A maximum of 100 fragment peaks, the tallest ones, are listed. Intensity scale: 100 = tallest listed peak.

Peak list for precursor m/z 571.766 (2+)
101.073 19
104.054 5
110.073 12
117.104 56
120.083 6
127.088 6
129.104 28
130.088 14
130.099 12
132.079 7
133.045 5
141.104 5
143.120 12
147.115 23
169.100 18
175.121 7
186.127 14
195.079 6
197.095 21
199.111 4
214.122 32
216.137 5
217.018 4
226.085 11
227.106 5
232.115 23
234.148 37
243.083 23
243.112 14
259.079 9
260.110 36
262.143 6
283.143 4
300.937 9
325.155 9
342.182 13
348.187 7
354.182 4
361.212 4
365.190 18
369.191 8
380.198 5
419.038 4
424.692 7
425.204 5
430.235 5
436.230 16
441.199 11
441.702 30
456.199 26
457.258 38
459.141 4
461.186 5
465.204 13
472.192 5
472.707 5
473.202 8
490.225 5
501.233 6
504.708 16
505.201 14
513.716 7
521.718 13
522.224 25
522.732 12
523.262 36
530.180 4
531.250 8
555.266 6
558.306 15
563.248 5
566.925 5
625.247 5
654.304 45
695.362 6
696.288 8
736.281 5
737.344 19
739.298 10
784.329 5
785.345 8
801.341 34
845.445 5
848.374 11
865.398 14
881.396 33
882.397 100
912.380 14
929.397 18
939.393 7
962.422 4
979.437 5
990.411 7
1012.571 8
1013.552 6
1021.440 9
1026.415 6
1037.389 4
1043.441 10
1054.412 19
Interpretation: VNQM(+15.99)MSAMSK, very likely
Calculated monoisotopic mass: 1141.4930 Da
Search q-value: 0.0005
Assigned peaks: imm(Q) (101.073), imm(M) (104.054), y1-H2O (129.104), y1-NH3 (130.088), y1 (147.115), a2 (186.127), b2-NH3 (197.095), b2 (214.122), y2-H2O (216.137), y2 (234.148), b3-NH3 (325.155), b3 (342.182), y3 (365.190), y4 (436.230), y8-H2O(2+) (456.199), y8(2+) (465.204), b4-NH3 (472.192), y9-CH4SO(2+) (490.225), y9-NH3(2+) (513.716), y9(2+) (522.224), y5 (523.262), parent-NH3(2+) (563.248), y6 (654.304), y7-CH4SO (737.344), y7 (801.341), y8-CH4SO (865.398), y8-NH3 (912.380), y8 (929.397), y9-NH3 (1026.415), y9 (1043.441)

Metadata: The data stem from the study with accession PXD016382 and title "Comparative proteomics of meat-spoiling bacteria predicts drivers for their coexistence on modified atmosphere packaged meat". Sample details: material: bacterial cells; medium: meat simulation medium; time: exponential growth phase. Peptides were generated by digestion with trypsin. Instrument and fragmentation method: Q Exactive HF-X, HCD.